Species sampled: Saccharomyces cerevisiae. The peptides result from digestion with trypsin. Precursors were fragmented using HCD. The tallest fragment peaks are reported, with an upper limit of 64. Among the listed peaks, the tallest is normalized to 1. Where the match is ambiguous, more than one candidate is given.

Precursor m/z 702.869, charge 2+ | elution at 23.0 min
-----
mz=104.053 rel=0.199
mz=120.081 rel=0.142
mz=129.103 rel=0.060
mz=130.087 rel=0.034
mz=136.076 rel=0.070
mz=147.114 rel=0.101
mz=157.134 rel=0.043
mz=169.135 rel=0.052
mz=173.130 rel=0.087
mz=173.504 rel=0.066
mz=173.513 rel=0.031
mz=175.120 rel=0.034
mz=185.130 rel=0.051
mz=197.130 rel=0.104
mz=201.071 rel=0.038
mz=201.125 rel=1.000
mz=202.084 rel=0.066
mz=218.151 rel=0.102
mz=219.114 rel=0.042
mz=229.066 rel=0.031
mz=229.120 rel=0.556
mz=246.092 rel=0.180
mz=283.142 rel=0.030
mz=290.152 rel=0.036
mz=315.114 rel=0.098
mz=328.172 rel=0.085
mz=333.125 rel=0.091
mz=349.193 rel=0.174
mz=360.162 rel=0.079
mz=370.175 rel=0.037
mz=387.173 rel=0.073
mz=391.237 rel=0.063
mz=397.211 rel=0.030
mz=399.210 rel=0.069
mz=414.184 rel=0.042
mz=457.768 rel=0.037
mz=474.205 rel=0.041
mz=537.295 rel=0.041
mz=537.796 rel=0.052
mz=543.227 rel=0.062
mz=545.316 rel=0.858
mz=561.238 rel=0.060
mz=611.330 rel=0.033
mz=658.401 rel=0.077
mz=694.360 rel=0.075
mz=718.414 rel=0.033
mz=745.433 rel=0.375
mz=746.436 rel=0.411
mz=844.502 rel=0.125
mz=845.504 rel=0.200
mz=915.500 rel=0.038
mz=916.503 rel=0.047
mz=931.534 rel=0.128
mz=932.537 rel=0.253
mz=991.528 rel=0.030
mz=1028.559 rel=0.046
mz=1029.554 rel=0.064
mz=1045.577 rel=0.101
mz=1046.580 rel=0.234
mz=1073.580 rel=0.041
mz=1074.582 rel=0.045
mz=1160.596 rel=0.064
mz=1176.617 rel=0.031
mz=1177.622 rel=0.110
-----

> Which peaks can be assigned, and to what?
147.114 → y1 +K
218.151 → y2 +A
349.193 → y3 +M
545.316 → y5 +PV
658.401 → y6 +I
745.433 → y7 +S
844.502 → y8 +V
931.534 → y9 +S
1045.577 → y10 +N
1176.617 → y11 +M
229.120 → b2 +DI
360.162 → b3 +M
474.205 → b4 +N
561.238 → b5 +S
129.103 → y1-H2O
130.087 → y1-NH3
1028.559 → y10-NH3
543.227 → b5-H2O
201.125 → a2
694.360 → prec-NH3++
169.135 → PV-CO internal
197.130 → PV internal
202.084 → NS internal
246.092 → MN internal
315.114 → MNS-H2O internal
328.172 → PVM internal
333.125 → MNS internal
399.210 → PVMA internal
104.053 → M immonium

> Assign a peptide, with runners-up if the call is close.
* DIMNSVSIPVMAK [high]

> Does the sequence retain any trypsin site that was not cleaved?
No missed cleavages.

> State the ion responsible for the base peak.
m/z 201.125 represents a2, namely the first 2 residues (DI), charge 1+, minus CO.

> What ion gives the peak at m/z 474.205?
m/z 474.205 represents b4, namely the first 4 residues (DIMN), charge 1+.

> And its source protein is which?
Pyridoxal 5'-phosphate synthase subunit SNZ1 (SNZ1, Q03148), residues 68 to 80.